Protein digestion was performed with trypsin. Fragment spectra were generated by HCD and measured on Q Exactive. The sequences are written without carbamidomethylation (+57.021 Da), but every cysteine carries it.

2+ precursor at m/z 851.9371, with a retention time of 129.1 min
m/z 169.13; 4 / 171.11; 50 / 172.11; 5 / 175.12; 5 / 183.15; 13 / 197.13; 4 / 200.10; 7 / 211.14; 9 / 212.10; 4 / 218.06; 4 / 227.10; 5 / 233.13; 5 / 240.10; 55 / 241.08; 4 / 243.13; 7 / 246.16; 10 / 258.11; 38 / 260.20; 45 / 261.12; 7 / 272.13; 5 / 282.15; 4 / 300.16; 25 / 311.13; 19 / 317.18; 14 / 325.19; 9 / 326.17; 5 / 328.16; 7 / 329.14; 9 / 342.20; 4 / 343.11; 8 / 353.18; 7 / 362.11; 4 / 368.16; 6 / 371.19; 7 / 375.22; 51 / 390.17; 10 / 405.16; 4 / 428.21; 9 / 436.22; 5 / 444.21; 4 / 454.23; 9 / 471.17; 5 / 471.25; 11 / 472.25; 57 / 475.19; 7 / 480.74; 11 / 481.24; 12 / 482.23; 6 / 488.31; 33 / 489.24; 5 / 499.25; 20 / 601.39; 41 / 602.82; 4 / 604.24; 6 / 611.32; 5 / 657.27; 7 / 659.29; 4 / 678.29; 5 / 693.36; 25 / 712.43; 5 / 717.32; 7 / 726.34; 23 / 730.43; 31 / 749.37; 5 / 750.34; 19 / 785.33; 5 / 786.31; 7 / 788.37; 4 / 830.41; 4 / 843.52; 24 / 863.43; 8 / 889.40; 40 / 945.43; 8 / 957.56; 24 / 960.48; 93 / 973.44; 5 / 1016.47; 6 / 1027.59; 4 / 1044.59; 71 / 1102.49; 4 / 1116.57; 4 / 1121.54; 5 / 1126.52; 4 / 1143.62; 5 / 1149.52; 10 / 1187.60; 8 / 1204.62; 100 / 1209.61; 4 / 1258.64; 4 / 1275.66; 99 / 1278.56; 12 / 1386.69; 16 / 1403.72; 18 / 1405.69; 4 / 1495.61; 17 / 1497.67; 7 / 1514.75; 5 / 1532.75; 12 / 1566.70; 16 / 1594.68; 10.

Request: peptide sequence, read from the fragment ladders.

The precursor, m/z 851.9371 with charge state 2+, has neutral mass 1701.860 Da.

We read the y series from the C-terminus, starting from water plus a proton (19.018):
y2 260.20: +241.18 = perhaps K + L/I (order unknown)
y3 375.22: +115.02 = D
y4 488.31: +113.09 = L/I
y5 601.39: +113.08 = L/I
y6 730.43: +129.04 = E
y7 843.52: +113.09 = L/I
y8 957.56: +114.04 = N
y9 1044.59: +87.03 = S
y10 1204.62: +160.03 = C(+57.02)
y11 1275.66: +71.04 = A
y12 1403.72: +128.06 = Q
y13 1532.75: +129.03 = E
Mass difference, last y ion to MH+: 170.12 = perhaps A + V, or G + L/I (order unknown)

b series from the N-terminal end, starting value H+ (1.007):
b2 171.11: +170.10 = perhaps A + V, or G + L/I (order unknown)
b3 300.16: +129.05 = E
b4 428.21: +128.05 = Q
b5 499.25: +71.04 = A
b6 659.29: +160.04 = C(+57.02)
b? 973.44: +314.15 = perhaps Q + W (order unknown)
b? 1102.49: +129.05 = E

The steps fix (170.10 Da)EQACSNLELLD(241.18 Da), where a mass stands for residues that they leave open. L stands for leucine or isoleucine, which have the same mass.

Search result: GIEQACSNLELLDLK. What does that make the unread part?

GI weighs 170.106, for the gap of 170.10.
LK weighs 241.179, for the gap of 241.18.
Total: 1701.861 Da calculated, 1701.860 Da from the precursor.

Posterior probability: 0.99
Ion assignments: 171.11 b2, 172.11 int. QA-CO, 200.10 int. QA, 240.10 int. EQ-H2O, 243.13 int. IE, 258.11 int. EQ, 260.20 y2, 282.15 b3-H2O, 300.16 b3, 311.13 int. EQA-H2O, 329.14 int. EQA, 342.20 int. LLD, 353.18 int. IEQ-H2O, 362.11 int. CSN, 371.19 int. IEQ, 375.22 y3, 428.21 b4, 444.21 int. SNLE, 471.25 a5, 475.19 int. CSNL, 481.24 b5-H2O, 482.23 b5-NH3, 488.31 y4, 499.25 b5, 601.39 y5, 602.82 y10^2, 659.29 b6, 693.36 y12-H2O^2, 712.43 y6-H2O, 730.43 y6, 843.52 y7, 957.56 y8, 973.44 b9, 1044.59 y9, 1102.49 b10, 1187.60 y10-NH3, 1204.62 y10, 1258.64 y11-NH3, 1275.66 y11, 1386.69 y12-NH3, 1403.72 y12, 1514.75 y13-H2O, 1532.75 y13
Probable co-eluting peptide: RDPLEDYPYECGVPLYDPEAR (3+, m/z 852.06): 175.12 y1, 246.16 y2, 272.13 b2, 472.25 y4, 611.32 b5, 726.34 b6, 750.34 y6, 863.43 y7, 889.40 b7, 960.48 y8, 1116.57 y10, 1149.52 b9, 1278.56 b10, 1495.61 b12, 1594.68 b13